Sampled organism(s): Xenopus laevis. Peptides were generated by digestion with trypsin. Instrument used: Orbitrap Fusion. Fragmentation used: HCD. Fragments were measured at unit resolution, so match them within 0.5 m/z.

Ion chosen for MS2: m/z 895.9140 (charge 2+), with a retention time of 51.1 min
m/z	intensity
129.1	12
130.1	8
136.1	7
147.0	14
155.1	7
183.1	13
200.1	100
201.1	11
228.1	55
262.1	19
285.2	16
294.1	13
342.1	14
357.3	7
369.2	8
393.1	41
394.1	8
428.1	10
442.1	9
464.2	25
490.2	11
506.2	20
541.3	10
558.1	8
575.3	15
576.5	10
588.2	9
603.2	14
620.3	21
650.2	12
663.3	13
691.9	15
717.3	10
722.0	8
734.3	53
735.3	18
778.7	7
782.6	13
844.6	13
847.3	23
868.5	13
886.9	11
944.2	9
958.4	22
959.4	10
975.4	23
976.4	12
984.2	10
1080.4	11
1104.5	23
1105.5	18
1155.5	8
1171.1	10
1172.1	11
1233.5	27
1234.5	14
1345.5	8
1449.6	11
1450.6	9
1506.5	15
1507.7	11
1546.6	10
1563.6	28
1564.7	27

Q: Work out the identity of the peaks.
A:
y1: 147.0
y2: 262.1
y3: 393.1
y4: 506.2
y5: 620.3
y6: 734.3
y7: 847.3
y8: 975.4
y9: 1104.5
y10: 1233.5
y12: 1449.6
y13: 1506.5
y14: 1563.6
y14(2+): 782.6
b2: 228.1
b3: 285.2
b4: 342.1
b6: 558.1
b9: 944.2
y1-H2O: 129.1
y5-NH3: 603.2
y6-NH3: 717.3
y8-NH3: 958.4
y11-NH3: 1345.5
y14-NH3: 1546.6
b6-NH3: 541.3
a2: 200.1
precursor-H2O(2+): 886.9
y3 isotope: 394.1
y6 isotope: 735.3
y8-NH3 isotope: 959.4
y8 isotope: 976.4
y9 isotope: 1105.5
y10 isotope: 1234.5
y12 isotope: 1450.6
y13 isotope: 1507.7
y14 isotope: 1564.7

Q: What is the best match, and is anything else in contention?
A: {"NLGGSEEEQINNIMDK": "very strong, 99%"}